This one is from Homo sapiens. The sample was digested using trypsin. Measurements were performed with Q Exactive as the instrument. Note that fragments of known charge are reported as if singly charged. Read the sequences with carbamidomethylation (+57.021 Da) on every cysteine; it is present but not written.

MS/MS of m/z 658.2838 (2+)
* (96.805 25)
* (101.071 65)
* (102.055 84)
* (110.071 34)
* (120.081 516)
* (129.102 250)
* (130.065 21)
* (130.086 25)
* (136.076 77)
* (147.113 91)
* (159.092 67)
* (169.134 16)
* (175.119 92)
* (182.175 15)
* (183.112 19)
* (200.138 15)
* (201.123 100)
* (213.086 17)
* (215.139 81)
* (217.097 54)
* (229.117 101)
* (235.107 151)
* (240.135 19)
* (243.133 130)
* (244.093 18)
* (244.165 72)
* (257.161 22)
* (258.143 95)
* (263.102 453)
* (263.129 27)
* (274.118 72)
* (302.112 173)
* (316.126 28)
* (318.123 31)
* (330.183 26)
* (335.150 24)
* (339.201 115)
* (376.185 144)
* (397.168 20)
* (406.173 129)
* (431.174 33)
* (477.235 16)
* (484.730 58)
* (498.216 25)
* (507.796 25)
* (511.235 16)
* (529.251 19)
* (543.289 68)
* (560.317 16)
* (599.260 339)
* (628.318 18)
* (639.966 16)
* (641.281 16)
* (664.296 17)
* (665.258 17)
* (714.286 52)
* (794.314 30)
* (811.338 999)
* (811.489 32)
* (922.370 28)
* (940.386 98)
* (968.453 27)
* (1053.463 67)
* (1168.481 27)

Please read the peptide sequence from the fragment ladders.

The precursor at m/z 658.2838, charge 2+, has a neutral mass of 1314.553 Da.

y ladder, starting at 19.018 for water plus a proton, read from the C-terminus:
y1 175.119: +156.101 = R
y2 335.150: +160.031 = C(+57.02)
y3 498.216: +163.066 = Y
y4 599.260: +101.044 = T
y5 714.286: +115.026 = D
y6 811.338: +97.052 = P
y7 940.386: +129.048 = E
y8 1053.463: +113.077 = L/I
The last y ion falls 262.10 short of MH+, which corresponds to a mass that would fit D + F, or M + M

The b-ion series, read from the N-terminus, with a start of 1.007 (one proton):
b2 263.102: +262.095 = a mass that would fit D + F, or M + M
b3 376.185: +113.083 = L/I

Combined: <262.095>LEPDTYCR. These steps give only the mass of each gap. Read L as L or I.

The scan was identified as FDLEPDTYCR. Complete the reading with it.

FD weighs 262.095, for the gap of 262.095.
Total: 1314.555 Da calculated, 1314.553 Da from the precursor.

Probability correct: 0.99
Explained peaks:
102.055 imm E
120.081 imm F
136.076 imm Y
175.119 y1
201.123 int DL-CO
213.086 int PD
215.139 int LE-CO
229.117 int DL
235.107 a2
243.133 int LE
263.102 b2
318.123 y2-NH3
335.150 y2
376.185 b3
397.168 y6-H2O 2+
406.173 y6 2+
498.216 y3
599.260 y4
714.286 y5
794.314 y6-NH3
811.338 y6
922.370 y7-H2O
940.386 y7
1053.463 y8